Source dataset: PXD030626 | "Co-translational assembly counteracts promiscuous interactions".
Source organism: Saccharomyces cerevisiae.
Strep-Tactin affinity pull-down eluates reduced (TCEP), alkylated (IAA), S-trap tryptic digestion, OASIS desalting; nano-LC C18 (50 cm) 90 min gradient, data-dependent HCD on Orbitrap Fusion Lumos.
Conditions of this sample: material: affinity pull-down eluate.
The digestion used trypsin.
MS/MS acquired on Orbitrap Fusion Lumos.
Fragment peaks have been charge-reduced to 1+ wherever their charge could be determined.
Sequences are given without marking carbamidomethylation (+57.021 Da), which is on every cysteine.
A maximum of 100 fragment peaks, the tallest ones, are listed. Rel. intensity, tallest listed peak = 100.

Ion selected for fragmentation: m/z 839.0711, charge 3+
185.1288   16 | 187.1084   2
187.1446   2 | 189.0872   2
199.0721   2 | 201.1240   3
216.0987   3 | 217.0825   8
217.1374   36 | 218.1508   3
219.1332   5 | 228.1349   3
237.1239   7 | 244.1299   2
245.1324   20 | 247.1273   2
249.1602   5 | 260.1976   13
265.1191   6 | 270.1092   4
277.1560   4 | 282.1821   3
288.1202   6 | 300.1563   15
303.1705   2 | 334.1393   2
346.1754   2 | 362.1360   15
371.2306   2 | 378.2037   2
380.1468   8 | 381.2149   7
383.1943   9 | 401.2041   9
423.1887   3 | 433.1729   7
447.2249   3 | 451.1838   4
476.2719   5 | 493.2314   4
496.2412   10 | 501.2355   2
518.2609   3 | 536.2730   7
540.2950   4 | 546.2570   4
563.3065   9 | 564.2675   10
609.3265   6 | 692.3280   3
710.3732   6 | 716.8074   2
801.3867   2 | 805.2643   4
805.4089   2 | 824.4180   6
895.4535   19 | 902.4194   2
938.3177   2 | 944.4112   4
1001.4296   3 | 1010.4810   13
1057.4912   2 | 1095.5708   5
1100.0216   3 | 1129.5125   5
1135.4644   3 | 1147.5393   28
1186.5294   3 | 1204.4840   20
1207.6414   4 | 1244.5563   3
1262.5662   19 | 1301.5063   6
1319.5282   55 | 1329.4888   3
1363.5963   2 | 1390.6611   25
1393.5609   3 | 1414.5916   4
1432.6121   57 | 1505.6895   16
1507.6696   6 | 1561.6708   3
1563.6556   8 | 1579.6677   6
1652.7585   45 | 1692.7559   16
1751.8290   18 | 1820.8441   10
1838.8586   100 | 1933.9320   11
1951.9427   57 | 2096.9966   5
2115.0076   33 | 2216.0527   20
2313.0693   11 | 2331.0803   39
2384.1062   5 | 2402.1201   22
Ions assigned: 260.1976 = y2, 476.2719 = y4, 563.3065 = y5, 710.3732 = y6, 824.4180 = y7, 895.4535 = y8, 1010.4810 = y9, 1147.5393 = y10, 1262.5662 = y11, 1390.6611 = y12, 1505.6895 = y13, 1652.7585 = y14, 1751.8290 = y15, 1838.8586 = y16, 1951.9427 = y17, 2115.0076 = y18, 2216.0527 = y19, 2331.0803 = y20, 2402.1201 = y21, 185.1288 = b2, 300.1563 = b3, 401.2041 = b4, 564.2675 = b5, 371.2306 = y3-H2O, 1244.5563 = y11-H2O, 1820.8441 = y16-H2O, 1933.9320 = y17-H2O, 2096.9966 = y18-H2O, 1100.0216 = y19-NH3++, 2313.0693 = y20-H2O, 2384.1062 = y21-H2O, 383.1943 = b4-H2O, 546.2570 = b5-H2O, 536.2730 = a5, 187.1084 = internal SV, 189.0872 = internal DT-CO, 199.0721 = internal DT-H2O, 201.1240 = internal IS, 217.0825 = internal DT, 237.1239 = internal TY-CO, 244.1299 = internal DK, 249.1602 = internal YI-CO, 265.1191 = internal TY, 270.1092 = internal ADT-H2O, 277.1560 = internal YI, 288.1202 = internal ADT, 362.1360 = internal DTY-H2O, 378.2037 = internal TYI, 380.1468 = internal DTY, 451.1838 = internal ADTY, 493.2314 = internal DTYI
Likeliest peptide: LADTYISVFDKDHDANFSSELK
How sure: firm
PTMs: none
Theoretical neutral mass: 2514.1914 Da
From protein: Midasin (MDN1, Q12019)
Residues: 3210-3231
Precursor neutral mass: 2514.191 Da